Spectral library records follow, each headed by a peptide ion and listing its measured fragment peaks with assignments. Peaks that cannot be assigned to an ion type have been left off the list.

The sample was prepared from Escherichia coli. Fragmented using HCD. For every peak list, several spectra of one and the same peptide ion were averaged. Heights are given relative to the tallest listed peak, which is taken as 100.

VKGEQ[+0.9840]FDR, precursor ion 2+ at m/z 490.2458
```
mass=72.082, rel_int=26, label=V immonium
mass=84.045, rel_int=5, label=E-H2O immonium
mass=84.081, rel_int=28, label=K-NH3 immonium
mass=101.108, rel_int=2, label=K immonium
mass=102.056, rel_int=4, label=E immonium
mass=112.088, rel_int=2, label=R-NH3 immonium
mass=120.081, rel_int=2, label=F immonium
mass=158.093, rel_int=2, label=y1-NH3+
mass=175.119, rel_int=24, label=y1+
mass=186.124, rel_int=2, label=internal-KG
mass=187.072, rel_int=3, label=internal-GE
mass=211.144, rel_int=3, label=b2-NH3+
mass=228.171, rel_int=9, label=b2+
mass=273.120, rel_int=2, label=y2-NH3+
mass=431.707, rel_int=3, label=y7-H2O++
mass=432.198, rel_int=12, label=y7-NH3++
mass=437.215, rel_int=6, label=y3+
mass=440.712, rel_int=55, label=y7++
mass=566.258, rel_int=8, label=y4+
mass=695.299, rel_int=5, label=y5+
mass=735.296, rel_int=2, label=y6-NH3+
mass=752.322, rel_int=100, label=y6+
mass=880.417, rel_int=6, label=y7+
```
Est. probability: 0.99

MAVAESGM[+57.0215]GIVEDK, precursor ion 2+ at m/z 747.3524
```
mass=104.053, rel_int=11, label=M immonium
mass=129.102, rel_int=7, label=y1-H2O+
mass=130.086, rel_int=4, label=y1-NH3+
mass=147.113, rel_int=9, label=y1+
mass=175.090, rel_int=34, label=a2+
mass=201.087, rel_int=5, label=internal-AE
mass=203.085, rel_int=100, label=b2+
mass=242.150, rel_int=6, label=internal-AVA
mass=262.139, rel_int=17, label=y2+
mass=274.159, rel_int=3, label=a3+
mass=300.155, rel_int=4, label=internal-VAE
mass=302.153, rel_int=48, label=b3+
mass=345.196, rel_int=3, label=a4+
mass=371.191, rel_int=3, label=internal-AVAE
mass=373.191, rel_int=10, label=b4+
mass=391.181, rel_int=8, label=y3+
mass=490.251, rel_int=21, label=y4+
mass=502.227, rel_int=3, label=b5+
mass=660.356, rel_int=19, label=y6+
```
Est. probability: 0.95